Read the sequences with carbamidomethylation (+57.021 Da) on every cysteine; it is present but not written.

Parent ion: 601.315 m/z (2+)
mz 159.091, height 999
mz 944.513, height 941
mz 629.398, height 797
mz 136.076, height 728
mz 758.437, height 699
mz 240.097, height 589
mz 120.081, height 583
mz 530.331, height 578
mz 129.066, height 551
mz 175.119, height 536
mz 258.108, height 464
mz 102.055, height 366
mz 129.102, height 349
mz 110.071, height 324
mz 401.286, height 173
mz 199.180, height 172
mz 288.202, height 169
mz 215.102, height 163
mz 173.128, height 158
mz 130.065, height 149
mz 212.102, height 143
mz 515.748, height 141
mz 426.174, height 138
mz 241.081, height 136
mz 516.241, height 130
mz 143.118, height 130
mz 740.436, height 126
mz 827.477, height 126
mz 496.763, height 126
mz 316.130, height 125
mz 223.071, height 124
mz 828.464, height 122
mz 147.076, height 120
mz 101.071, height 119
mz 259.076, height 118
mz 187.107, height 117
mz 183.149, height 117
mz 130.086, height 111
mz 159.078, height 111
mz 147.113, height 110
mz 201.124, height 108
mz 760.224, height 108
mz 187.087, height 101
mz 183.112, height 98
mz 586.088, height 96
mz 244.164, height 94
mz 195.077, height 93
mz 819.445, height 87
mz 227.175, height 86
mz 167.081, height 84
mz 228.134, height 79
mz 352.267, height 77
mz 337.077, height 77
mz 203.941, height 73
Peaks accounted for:
y1	175.119
y2	288.202
y3	401.286
y4	530.331
y5	629.398
y6	758.437
y7	944.513
b2	258.108
y6-H2O	740.436
b2-H2O	240.097
b2-NH3	241.081
b3-H2O	426.174
a1	102.055
int(LL-CO)	199.180
int(LL)	227.175
int(WE)	316.130
Imm-Q	101.071
Imm-W	159.091
Possible sequences:
1) EQWEVELLR (99%)
Elemental formula: C54H84N14O17 | Calculated mass: 1200.6139 Da | Backbone bonds with an ion: 7 of 8 | From protein: DNA-directed RNA polymerase, mitochondrial (Polrmt, Q8BKF1) | Location: 411-419 | Species: Mus musculus | Precursor neutral mass: 1200.615 Da | Residues whose order the peaks leave open: E1-Q2

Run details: Organism of origin: Mus musculus. Recorded for this sample: strain: E14 embryonic stem cells; material: nuclear extract; genotype: endogenous N-terminal FLAG-HA-tagged Kat6b; treatment: FLAG affinity purification, bait KAT6B; extract: anti-FLAG pull-down eluate, in-gel trypsin digest. Protein cleavage by trypsin. For these measurements the instrument was Orbitrap Fusion Lumos and fragmentation was done by HCD.